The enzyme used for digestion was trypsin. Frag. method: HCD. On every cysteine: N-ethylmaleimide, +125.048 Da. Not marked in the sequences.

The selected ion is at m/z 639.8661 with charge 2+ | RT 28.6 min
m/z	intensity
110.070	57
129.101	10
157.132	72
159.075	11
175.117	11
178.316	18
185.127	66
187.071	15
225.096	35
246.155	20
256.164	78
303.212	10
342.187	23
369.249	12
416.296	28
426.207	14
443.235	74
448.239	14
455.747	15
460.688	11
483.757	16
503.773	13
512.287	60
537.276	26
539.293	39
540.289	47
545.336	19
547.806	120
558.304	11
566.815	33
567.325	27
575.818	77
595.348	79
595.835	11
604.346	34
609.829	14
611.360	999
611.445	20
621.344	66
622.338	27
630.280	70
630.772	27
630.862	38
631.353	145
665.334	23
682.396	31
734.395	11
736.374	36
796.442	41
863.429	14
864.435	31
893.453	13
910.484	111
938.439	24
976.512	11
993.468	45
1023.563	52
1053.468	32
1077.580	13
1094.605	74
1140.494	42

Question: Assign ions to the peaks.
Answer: 303.212 y2+ +RK; 416.296 y3+ +L; 545.336 y4+ +E; 682.396 y5+ +H; 796.442 y6+ +N; 910.484 y7+ +N; 455.747 y7++; 1023.563 y8+ +L; 512.287 y8++; 1094.605 y9+ +A; 547.806 y9++; 604.346 y10++ +L; 185.127 b2+ +AL; 256.164 b3+ +A; 369.249 b4+ +L; 734.395 b7+ +NNH; 863.429 b8+ +E; 976.512 b9+ +L; 566.815 b10++ +R; 129.101 y1-H2O+; 893.453 y7-NH3+; 503.773 y8-NH3++; 1077.580 y9-NH3+; 539.293 y9-NH3++; 595.348 y10-H2O++; 595.835 y10-NH3++; 558.304 b10-NH3++; 157.132 a2+; 630.862 p-H2O++; 631.353 p-NH3++; 110.070 Imm-H

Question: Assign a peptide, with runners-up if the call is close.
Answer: ALALNNHELRK (0.99)

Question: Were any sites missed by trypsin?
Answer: 1 in total, after R10.

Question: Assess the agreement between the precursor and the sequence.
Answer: Computed m/z 639.8675, giving -2.2 ppm error.

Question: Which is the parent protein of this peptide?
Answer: U4/U6 snRNA-associated-splicing factor PRP24 (Rt10032_c14g5316, A0A511KLQ1, Rhodotorula toruloides), residues 857 to 867 (other genes whose proteins hold it: 3).

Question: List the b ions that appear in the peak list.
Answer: b2, b3, b4, b7, b8, b9 and b10.